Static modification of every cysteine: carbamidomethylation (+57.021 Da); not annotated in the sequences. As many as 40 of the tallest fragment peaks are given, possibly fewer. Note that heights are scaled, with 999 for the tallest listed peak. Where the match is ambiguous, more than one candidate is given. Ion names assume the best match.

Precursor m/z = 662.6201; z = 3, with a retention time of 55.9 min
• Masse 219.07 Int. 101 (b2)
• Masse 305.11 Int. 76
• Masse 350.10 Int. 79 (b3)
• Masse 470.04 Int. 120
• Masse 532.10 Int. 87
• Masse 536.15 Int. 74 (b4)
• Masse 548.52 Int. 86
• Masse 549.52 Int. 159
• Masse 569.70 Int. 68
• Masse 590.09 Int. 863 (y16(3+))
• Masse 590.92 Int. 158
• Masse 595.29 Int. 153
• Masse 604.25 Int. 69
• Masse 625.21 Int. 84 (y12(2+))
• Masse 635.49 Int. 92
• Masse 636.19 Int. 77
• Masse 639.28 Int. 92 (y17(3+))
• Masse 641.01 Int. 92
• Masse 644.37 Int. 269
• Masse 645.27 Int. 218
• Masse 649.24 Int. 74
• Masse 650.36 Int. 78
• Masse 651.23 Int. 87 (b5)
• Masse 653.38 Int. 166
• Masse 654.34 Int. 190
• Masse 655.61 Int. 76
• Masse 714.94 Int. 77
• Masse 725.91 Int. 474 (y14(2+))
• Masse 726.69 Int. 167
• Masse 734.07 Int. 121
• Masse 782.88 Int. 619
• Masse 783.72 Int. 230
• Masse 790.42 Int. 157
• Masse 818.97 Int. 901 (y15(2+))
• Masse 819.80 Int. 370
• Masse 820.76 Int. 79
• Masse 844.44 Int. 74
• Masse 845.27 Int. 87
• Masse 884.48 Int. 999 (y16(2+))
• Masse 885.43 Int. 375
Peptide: AFMWDSGSTVGEFDGHSR
Probability: 90%
Mods: none
Formula: C86H120N24O29S
Mass error: +0.6 ppm
Intensity explained: 45%
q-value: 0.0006
Stretches of unproven order: G7-R18

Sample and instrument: The sample was digested using trypsin. The fragmentation method was CID. Low-resolution MS/MS; allow 0.5 m/z on fragment masses.